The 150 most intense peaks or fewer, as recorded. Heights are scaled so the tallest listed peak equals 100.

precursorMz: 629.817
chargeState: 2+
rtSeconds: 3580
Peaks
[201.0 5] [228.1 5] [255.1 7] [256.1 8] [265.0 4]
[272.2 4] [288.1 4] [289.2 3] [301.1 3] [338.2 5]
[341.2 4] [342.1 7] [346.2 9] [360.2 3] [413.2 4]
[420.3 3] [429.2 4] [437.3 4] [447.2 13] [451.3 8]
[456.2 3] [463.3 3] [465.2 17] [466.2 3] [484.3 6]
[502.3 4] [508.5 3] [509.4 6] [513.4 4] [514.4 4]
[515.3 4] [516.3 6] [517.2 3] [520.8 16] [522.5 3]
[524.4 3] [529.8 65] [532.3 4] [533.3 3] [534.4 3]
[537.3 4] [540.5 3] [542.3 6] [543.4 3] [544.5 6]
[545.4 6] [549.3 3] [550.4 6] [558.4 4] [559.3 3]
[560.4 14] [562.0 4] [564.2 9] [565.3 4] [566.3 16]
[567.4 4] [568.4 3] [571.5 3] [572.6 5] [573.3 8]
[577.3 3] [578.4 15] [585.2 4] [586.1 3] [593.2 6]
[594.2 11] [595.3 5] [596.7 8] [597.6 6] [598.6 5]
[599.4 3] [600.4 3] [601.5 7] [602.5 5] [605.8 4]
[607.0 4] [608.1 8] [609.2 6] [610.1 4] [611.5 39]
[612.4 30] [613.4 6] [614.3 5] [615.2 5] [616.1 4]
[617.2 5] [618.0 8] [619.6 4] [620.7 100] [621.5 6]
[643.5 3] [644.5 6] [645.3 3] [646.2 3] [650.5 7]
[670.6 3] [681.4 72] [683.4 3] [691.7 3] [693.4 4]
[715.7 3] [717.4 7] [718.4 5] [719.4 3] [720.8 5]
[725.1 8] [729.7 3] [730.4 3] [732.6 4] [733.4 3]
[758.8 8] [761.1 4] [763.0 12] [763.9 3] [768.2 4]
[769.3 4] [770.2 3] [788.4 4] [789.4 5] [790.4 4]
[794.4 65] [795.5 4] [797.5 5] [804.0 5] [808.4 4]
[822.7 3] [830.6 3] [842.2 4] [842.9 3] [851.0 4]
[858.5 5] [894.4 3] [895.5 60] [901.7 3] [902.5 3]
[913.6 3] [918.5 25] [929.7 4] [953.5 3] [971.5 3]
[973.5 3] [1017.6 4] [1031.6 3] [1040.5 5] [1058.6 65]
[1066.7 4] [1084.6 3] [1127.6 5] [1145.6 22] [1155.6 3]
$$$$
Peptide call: ISYTLDDYIR (confidence 99%)
Calculated monoisotopic mass: 1257.6241 Da | Share of listed intensity explained: 49% | Bonds covered: 9 of 9 | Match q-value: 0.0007 | Source protein: Methionyl-tRNA synthetase (SAMN02745229_03017, A0A1M6AS48) | Location: 552-561 | Residues whose order the peaks leave open: none
Ions assigned: parent-H2O++ 620.7; y5+ 681.4; y6+ 794.4; y8++ 529.8; y8+ 1058.6; y7+ 895.5; y9+ 1145.6; b4+ 465.2; y4+ 566.3; y8-H2O++ 520.8; b5+ 578.4; b5-H2O+ 560.4; b4-H2O+ 447.2; b3-H2O+ 346.2; y3+ 451.3; y9-H2O+ 1127.6; y8-H2O+ 1040.5; y4+ isotope 567.4; b6+ 693.4; b7+ 808.4; y6+ isotope 795.5; a4+ 437.3; b8-H2O+ 953.5; b8+ 971.5; b9+ 1084.6; b4+ isotope 466.2

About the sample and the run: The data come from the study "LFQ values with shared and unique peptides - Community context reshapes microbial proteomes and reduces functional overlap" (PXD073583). Sample conditions: medium: YCFA medium. Digestion: trypsin. Fragmentation | CID. Fragment m/z values are accurate only to about 0.5.